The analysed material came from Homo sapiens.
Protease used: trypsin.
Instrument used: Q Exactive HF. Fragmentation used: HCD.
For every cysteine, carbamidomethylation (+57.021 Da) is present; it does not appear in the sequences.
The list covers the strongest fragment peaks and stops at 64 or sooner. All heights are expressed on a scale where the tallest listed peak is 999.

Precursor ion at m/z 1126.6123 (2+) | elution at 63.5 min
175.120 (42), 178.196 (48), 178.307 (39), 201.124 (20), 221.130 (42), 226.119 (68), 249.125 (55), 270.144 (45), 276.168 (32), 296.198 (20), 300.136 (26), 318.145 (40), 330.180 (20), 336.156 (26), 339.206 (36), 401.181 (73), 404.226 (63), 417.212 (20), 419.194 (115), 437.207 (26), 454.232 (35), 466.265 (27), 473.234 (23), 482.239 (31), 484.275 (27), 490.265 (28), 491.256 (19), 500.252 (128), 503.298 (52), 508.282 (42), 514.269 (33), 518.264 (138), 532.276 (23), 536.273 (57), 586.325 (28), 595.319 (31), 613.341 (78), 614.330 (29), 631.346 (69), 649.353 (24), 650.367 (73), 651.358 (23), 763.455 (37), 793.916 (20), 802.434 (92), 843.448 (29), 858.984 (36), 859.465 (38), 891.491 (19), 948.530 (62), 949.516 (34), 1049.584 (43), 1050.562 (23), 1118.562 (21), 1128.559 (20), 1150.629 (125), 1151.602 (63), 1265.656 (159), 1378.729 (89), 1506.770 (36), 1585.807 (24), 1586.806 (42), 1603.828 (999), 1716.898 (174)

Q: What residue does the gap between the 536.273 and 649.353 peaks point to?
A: Between the peaks lies a gap of 113.080, matching leucine or isoleucine (L/I), for which the residue mass is 113.084.

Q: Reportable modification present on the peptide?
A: No, there is none to report.

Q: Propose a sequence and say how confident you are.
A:
* TFSTVLPQIDTTGQLFVQTR | confident

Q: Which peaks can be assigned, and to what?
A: [(175.12, "y1"), (201.12, "TV internal"), (221.13, "a2"), (226.12, "PQ internal"), (249.13, "b2"), (276.17, "y2"), (318.15, "b3-H2O"), (336.16, "b3"), (339.21, "LPQ internal"), (404.23, "y3"), (419.19, "b4-H2O"), (437.21, "b4"), (454.23, "PQID internal"), (503.30, "y4"), (508.28, "a5"), (518.26, "b5-H2O"), (536.27, "b5"), (631.35, "b6-H2O"), (649.35, "b6"), (650.37, "y5"), (763.46, "y6"), (793.92, "y14-NH3 2+"), (802.43, "y14 2+"), (858.98, "y15 2+"), (891.49, "y7"), (948.53, "y8"), (1049.58, "y9"), (1150.63, "y10"), (1265.66, "y11"), (1378.73, "y12"), (1506.77, "y13"), (1585.81, "b15-NH3"), (1586.81, "y14-NH3"), (1603.83, "y14"), (1716.90, "y15")]

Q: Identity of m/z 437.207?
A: You are looking at b4 at m/z 437.207, which corresponds to the first 4 residues (TFST), charge 1+.